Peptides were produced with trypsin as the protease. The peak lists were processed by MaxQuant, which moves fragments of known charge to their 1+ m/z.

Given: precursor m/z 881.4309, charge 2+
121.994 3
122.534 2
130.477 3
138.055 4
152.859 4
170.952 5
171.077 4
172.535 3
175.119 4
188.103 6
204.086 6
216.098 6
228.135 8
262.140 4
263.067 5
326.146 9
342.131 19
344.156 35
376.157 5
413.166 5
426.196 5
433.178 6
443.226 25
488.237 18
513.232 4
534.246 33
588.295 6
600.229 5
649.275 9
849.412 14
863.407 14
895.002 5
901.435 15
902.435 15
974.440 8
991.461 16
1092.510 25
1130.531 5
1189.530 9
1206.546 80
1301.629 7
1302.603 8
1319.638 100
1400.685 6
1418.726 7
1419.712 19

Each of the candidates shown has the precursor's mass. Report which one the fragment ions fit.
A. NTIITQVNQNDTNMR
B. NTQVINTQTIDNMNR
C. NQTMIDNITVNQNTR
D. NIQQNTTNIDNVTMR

Answer: B, NTQVINTQTIDNMNR. Count of matched b and y ions: 2 for A, 11 for B, 4 for C and 2 for D.

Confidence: 99%
Fragment assignments: 1319.64 y11 | 1206.55 y10 | 344.16 b3 | 534.25 y4 | 1092.51 y9 | 443.23 b4 | 991.46 y8 | 863.41 y7 | 326.15 b3-H2O | 1189.53 y10-NH3 | 649.28 y5 | 974.44 y8-NH3 | 1302.60 y11-NH3 | 228.14 int(QV) | 1301.63 y11-H2O | 1400.69 y12-H2O | 188.10 a2 | 216.10 b2 | 426.20 b4-NH3 | 175.12 y1